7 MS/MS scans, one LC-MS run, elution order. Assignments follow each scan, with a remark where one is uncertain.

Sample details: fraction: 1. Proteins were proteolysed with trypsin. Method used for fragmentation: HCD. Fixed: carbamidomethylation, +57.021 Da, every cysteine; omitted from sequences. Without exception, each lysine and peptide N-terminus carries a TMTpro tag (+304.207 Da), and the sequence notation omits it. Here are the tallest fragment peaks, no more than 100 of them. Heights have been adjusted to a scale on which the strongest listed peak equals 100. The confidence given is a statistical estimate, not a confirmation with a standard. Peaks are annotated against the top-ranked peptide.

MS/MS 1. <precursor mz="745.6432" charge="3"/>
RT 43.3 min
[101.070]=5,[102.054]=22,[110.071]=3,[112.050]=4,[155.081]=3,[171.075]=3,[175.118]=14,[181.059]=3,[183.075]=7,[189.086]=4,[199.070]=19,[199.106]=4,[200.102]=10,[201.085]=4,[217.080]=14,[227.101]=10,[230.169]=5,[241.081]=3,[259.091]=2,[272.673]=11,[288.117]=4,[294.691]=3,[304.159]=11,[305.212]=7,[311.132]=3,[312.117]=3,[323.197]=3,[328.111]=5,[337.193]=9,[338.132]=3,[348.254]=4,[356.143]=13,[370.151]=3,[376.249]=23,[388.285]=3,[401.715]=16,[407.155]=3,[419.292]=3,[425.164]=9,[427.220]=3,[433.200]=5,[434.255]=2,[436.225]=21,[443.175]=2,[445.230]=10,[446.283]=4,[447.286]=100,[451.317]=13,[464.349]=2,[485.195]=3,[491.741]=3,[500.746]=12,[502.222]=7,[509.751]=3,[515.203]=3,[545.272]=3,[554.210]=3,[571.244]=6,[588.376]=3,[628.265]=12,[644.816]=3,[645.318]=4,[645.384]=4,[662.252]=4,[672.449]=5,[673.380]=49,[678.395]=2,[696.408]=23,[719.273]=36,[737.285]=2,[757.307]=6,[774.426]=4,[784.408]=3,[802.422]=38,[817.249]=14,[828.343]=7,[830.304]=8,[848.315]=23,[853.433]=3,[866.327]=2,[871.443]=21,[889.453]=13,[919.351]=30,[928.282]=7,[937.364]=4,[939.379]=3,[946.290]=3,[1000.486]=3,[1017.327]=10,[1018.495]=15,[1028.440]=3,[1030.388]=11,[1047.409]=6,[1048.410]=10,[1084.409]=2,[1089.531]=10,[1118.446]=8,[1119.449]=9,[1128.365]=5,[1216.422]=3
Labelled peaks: 175.118 [y1], 304.159 [y2], 433.200 [y3], 817.249 [y6], 946.290 [y7], 1017.327 [y8], 1216.422 [y10], 376.249 [b1], 447.286 [b2], 673.380 [b4], 802.422 [b5], 889.453 [b6], 1018.495 [b7], 1089.531 [b8], 502.222 [y4-H3PO4], 662.252 [y5-H3PO4], 719.273 [y6-H3PO4], 848.315 [y7-H3PO4], 928.282 [y7-H2O], 919.351 [y8-H3PO4], 1047.409 [y9-H3PO4], 1128.365 [y9-NH3], 1118.446 [y10-H3PO4], 784.408 [b5-H2O], 871.443 [b6-H2O], 1000.486 [b7-H2O], 348.254 [a1], 419.292 [a2], 645.384 [a4], 774.426 [a5], 183.075 [internal EA-H2O], 189.086 [internal ES-CO], 199.070 [internal ES-H2O], 199.106 [internal PE-CO], 200.102 [internal AQ], 201.085 [internal EA], 217.080 [internal ES], 227.101 [internal PE], 241.081 [internal EE-H2O], 259.091 [internal EE], 288.117 [internal SEA], 338.132 [internal PEE-H2O], 356.143 [internal PEE], 443.175 [internal PEES], 101.070 [Q immonium], 102.054 [E immonium], 305.212 [tag ion], 1048.410 [y9-H3PO4 13C], 1119.449 [y10-H3PO4 13C]
Suggested sequence: AAPEESEAQAEGCS(ph)EER at M+1
Confidence: secure, 99%

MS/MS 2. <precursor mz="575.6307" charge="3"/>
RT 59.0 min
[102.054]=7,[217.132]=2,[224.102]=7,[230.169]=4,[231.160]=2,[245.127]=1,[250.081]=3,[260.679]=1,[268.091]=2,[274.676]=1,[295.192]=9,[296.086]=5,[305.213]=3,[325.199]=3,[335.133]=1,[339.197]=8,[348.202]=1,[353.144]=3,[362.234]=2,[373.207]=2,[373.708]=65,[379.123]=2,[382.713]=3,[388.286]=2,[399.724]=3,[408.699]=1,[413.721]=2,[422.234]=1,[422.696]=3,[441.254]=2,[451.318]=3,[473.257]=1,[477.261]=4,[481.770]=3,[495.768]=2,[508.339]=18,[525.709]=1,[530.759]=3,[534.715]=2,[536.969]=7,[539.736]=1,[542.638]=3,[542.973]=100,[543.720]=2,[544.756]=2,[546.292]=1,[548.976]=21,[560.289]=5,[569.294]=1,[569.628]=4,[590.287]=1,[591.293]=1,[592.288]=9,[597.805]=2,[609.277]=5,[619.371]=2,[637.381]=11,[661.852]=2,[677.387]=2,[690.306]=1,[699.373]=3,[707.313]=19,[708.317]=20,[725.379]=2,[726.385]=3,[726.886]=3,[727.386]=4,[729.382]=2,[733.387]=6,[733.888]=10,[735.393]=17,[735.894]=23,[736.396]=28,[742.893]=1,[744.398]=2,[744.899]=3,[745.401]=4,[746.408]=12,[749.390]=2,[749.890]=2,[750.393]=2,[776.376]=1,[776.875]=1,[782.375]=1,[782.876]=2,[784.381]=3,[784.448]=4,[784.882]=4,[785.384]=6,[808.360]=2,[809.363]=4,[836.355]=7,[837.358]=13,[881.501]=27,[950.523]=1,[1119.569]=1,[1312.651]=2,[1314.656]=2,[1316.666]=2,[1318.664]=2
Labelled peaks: 451.318 [y1], 508.339 [y2], 637.381 [y3], 784.448 [y4], 881.501 [y5], 441.254 [y5(2+)], 231.160 [b1(2+)], 274.676 [b2(2+)], 677.387 [b3], 339.197 [b3(2+)], 422.696 [b4(2+)], 544.756 [b6(2+)], 609.277 [b7(2+)], 619.371 [y3-H2O], 950.523 [y6-H3PO4], 746.408 [b4-H3PO4], 373.708 [b4-H3PO4(2+)], 422.234 [b5-H3PO4(2+)], 495.768 [b6-H3PO4(2+)], 1119.569 [b7-H3PO4], 560.289 [b7-H3PO4(2+)], 542.973 [p-H3PO4(3+)], 569.628 [p-H2O(3+)], 217.132 [internal PF-CO], 245.127 [internal PF], 102.054 [E immonium], 305.213 [tag ion]
Suggested sequence: RSES(ph)PFEGK
Confidence: secure, 99%

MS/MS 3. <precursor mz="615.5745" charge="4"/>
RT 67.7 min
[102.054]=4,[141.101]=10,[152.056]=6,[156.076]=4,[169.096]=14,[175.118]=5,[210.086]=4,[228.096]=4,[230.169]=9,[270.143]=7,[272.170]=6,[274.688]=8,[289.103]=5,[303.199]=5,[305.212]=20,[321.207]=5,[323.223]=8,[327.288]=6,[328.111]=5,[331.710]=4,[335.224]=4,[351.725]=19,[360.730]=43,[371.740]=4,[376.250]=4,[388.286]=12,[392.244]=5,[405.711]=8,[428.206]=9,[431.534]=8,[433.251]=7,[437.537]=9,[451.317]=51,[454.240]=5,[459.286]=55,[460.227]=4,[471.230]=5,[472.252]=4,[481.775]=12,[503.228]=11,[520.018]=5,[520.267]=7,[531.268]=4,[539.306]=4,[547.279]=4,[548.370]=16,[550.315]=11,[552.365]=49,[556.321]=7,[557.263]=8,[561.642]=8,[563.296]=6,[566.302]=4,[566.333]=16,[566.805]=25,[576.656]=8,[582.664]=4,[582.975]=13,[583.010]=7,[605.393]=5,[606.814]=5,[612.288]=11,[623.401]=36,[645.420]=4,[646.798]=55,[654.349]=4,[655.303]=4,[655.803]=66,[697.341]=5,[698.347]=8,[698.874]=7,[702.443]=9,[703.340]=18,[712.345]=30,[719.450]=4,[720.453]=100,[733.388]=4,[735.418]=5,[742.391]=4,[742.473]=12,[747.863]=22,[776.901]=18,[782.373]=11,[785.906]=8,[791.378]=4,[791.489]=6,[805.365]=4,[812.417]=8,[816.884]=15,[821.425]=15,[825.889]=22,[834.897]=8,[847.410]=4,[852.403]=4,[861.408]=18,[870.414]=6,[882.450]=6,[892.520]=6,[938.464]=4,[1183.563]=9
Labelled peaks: 451.317 [y1], 552.365 [y2], 623.401 [y3], 720.453 [y4], 360.730 [y4(2+)], 791.489 [y5], 776.901 [y13(2+)], 376.250 [b1], 557.263 [b2], 405.711 [b4(2+)], 454.240 [b5(2+)], 612.288 [b8(2+)], 655.803 [b9(2+)], 712.345 [b10(2+)], 747.863 [b11(2+)], 791.378 [b12(2+)], 834.897 [b13(2+)], 870.414 [b14(2+)], 605.393 [y3-H2O], 303.199 [y3-H2O(2+)], 702.443 [y4-H2O], 351.725 [y4-H2O(2+)], 566.333 [y9-H2O(2+)], 459.286 [b2-H3PO4], 563.296 [b8-H3PO4(2+)], 606.814 [b9-H3PO4(2+)], 646.798 [b9-H2O(2+)], 703.340 [b10-H2O(2+)], 698.874 [b11-H3PO4(2+)], 742.391 [b12-H3PO4(2+)], 782.373 [b12-H2O(2+)], 785.906 [b13-H3PO4(2+)], 825.889 [b13-H2O(2+)], 821.425 [b14-H3PO4(2+)], 861.408 [b14-H2O(2+)], 141.101 [internal AP-CO], 169.096 [internal AP], 270.143 [internal PAT], 305.212 [tag ion]
Suggested sequence: AT(ph)PRPDSNSLASSAPATK
Confidence: secure, 99%

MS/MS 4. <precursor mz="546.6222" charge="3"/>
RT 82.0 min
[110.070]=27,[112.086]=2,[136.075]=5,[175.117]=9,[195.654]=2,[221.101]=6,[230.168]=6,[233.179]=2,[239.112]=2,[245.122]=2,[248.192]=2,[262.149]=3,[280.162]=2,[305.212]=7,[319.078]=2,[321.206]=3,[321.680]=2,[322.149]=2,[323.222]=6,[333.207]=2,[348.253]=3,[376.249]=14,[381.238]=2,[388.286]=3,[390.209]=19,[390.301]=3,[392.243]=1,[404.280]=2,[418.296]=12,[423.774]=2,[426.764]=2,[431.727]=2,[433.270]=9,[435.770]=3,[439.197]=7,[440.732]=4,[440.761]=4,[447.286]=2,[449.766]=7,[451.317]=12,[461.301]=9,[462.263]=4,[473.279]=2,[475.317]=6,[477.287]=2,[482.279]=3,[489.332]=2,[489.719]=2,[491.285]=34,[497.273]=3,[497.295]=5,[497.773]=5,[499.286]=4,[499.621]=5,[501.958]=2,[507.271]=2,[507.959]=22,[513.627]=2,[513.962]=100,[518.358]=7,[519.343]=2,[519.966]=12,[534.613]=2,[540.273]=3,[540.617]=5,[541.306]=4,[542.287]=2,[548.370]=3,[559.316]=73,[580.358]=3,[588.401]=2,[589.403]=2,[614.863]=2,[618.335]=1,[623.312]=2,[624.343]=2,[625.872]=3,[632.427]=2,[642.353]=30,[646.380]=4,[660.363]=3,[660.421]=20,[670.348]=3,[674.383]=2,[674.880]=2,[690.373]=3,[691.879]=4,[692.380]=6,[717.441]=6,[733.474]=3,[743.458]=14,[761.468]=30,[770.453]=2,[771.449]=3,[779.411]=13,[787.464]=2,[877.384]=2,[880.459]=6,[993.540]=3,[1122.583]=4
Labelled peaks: 175.117 [y1], 262.149 [y2], 462.263 [y4], 559.316 [y5], 280.162 [y5(2+)], 877.384 [y7], 439.197 [y7(2+)], 489.719 [y8(2+)], 418.296 [b1], 660.421 [b3], 761.468 [b4], 449.766 [b5(2+)], 540.273 [b6(2+)], 245.122 [y2-NH3], 541.306 [y5-H2O], 542.287 [y5-NH3], 642.353 [y6-H3PO4], 321.680 [y6-H3PO4(2+)], 779.411 [y7-H3PO4], 390.209 [y7-H3PO4(2+)], 880.459 [y8-H3PO4], 440.732 [y8-H3PO4(2+)], 993.540 [y9-H3PO4], 497.273 [y9-H3PO4(2+)], 1122.583 [y10-H3PO4], 743.458 [b4-H2O], 440.761 [b5-H2O(2+)], 491.285 [b6-H3PO4(2+)], 623.312 [b8-H2O(2+)], 390.301 [a1], 519.343 [a2], 632.427 [a3], 733.474 [a4], 513.962 [p-H3PO4(3+)], 540.617 [p-H2O(3+)], 221.101 [internal TH-H2O], 239.112 [internal TH], 319.078 [internal HT(ph)], 110.070 [H immonium], 112.086 [R-NH3 immonium], 305.212 [tag ion]
Suggested sequence: LELTHT(ph)PSISR
Confidence: secure, 99%

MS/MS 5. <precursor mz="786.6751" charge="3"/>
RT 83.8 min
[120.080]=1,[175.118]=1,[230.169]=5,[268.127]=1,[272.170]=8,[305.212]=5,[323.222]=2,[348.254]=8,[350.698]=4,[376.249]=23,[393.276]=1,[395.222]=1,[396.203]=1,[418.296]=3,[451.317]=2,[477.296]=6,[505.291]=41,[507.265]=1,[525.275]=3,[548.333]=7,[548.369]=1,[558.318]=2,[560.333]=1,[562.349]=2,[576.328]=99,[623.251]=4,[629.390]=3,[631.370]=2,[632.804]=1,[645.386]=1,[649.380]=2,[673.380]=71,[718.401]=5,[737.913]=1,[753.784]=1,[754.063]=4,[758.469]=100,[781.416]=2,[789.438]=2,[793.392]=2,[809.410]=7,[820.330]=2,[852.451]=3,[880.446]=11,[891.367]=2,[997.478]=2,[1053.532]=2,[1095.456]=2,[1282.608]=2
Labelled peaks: 175.118 [y1], 272.170 [y2], 623.251 [y5], 418.296 [b1], 562.349 [b3], 649.380 [b4], 809.410 [b5], 880.446 [b6], 525.275 [y5-H3PO4], 820.330 [y7-H3PO4], 891.367 [y8-H3PO4], 1095.456 [y10-H3PO4], 631.370 [b4-H2O], 781.416 [a5], 852.451 [a6], 120.080 [F immonium], 305.212 [tag ion]
Suggested sequence: LSGSCAPSTGFAS(ph)QPSS(ph)PR
Confidence: favoured, 70%
Not ruled out: LSGSCAPSTGFAS(ph)QPS(ph)SPR, outside chance, 15%

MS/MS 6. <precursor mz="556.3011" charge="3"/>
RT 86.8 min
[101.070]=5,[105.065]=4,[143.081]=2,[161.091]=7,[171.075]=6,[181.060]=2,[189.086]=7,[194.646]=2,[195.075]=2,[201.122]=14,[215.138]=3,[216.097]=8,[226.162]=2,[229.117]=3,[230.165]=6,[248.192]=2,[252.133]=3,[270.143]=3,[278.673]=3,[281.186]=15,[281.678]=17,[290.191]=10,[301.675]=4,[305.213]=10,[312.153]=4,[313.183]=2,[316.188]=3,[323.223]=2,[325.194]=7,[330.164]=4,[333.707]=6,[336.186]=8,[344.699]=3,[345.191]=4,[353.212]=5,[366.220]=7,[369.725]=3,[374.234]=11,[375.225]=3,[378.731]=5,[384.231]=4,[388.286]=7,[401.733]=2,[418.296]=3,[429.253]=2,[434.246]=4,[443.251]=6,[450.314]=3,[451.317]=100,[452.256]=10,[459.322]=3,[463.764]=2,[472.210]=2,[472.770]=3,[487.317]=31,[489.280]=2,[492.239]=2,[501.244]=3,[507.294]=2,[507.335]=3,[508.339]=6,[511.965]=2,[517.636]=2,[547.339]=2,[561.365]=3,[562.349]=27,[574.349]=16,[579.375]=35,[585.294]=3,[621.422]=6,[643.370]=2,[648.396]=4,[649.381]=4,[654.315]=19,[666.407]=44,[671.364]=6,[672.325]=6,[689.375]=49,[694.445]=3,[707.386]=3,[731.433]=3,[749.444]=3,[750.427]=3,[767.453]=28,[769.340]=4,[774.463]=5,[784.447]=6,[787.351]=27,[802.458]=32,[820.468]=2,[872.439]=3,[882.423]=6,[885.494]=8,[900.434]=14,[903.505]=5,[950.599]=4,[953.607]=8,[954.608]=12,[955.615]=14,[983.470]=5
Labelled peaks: 451.317 [y1], 226.162 [y1(2+)], 579.375 [y2], 290.191 [y2(2+)], 666.407 [y3], 333.707 [y3(2+)], 767.453 [y4], 384.231 [y4(2+)], 472.210 [b1], 585.294 [b2], 672.325 [b3], 787.351 [b4], 900.434 [b5], 561.365 [y2-H2O], 562.349 [y2-NH3], 281.678 [y2-NH3(2+)], 648.396 [y3-H2O], 649.381 [y3-NH3], 325.194 [y3-NH3(2+)], 749.444 [y4-H2O], 750.427 [y4-NH3], 375.225 [y4-H2O(2+)], 489.280 [y6-H2O(2+)], 487.317 [b2-H3PO4], 574.349 [b3-H3PO4], 654.315 [b3-H2O], 689.375 [b4-H3PO4], 769.340 [b4-H2O], 802.458 [b5-H3PO4], 882.423 [b5-H2O], 903.505 [b6-H3PO4], 983.470 [b6-H2O], 872.439 [a5], 161.091 [internal TS-CO], 171.075 [internal TS-H2O], 189.086 [internal TS], 201.122 [internal LS], 215.138 [internal LT], 216.097 [internal SQ], 229.117 [internal DL], 312.153 [internal DLT-H2O], 330.164 [internal DLT], 101.070 [Q immonium], 305.213 [tag ion]
Suggested sequence: S(ph)LSDLTSQK
Confidence: secure, 99%

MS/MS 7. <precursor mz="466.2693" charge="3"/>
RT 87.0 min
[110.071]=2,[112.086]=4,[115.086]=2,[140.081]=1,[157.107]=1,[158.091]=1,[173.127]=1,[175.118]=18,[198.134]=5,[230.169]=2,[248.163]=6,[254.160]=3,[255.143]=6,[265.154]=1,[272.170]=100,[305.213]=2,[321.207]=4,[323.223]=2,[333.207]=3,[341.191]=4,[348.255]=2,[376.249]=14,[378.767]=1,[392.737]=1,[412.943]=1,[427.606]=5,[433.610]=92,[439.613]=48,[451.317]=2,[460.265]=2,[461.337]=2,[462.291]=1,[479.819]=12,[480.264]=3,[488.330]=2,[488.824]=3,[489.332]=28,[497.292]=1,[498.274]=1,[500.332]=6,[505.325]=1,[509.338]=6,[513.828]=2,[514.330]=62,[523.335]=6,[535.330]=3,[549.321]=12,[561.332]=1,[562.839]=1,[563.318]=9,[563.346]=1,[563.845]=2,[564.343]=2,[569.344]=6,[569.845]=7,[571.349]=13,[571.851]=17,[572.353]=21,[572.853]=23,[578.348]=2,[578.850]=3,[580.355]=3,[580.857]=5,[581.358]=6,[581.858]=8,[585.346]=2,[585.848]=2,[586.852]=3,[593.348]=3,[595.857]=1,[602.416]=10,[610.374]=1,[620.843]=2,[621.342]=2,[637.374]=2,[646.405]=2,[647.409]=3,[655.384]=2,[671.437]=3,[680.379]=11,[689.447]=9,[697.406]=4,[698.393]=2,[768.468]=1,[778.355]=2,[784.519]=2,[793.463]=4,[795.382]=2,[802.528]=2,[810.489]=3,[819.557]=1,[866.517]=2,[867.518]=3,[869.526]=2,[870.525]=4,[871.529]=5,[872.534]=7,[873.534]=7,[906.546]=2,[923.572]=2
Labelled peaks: 175.118 [y1], 272.170 [y2], 795.382 [y6], 376.249 [b1], 489.332 [b2], 602.416 [b3], 689.447 [b4], 802.528 [b5], 479.819 [b6(2+)], 563.318 [b7(2+)], 157.107 [y1-H2O], 158.091 [y1-NH3], 254.160 [y2-H2O], 255.143 [y2-NH3], 341.191 [y3-H3PO4], 497.292 [y4-H3PO4], 610.374 [y5-H3PO4], 697.406 [y6-H3PO4], 778.355 [y6-NH3], 810.489 [y7-H3PO4], 923.572 [y8-H3PO4], 462.291 [y8-H3PO4(2+)], 671.437 [b4-H2O], 784.519 [b5-H2O], 514.330 [b7-H3PO4(2+)], 348.255 [a1], 461.337 [a2], 433.610 [p-H3PO4(3+)], 460.265 [p-H2O(3+)], 112.086 [R-NH3 immonium], 305.213 [tag ion]
Suggested sequence: ALLSLRS(ph)PR
Confidence: secure, 99%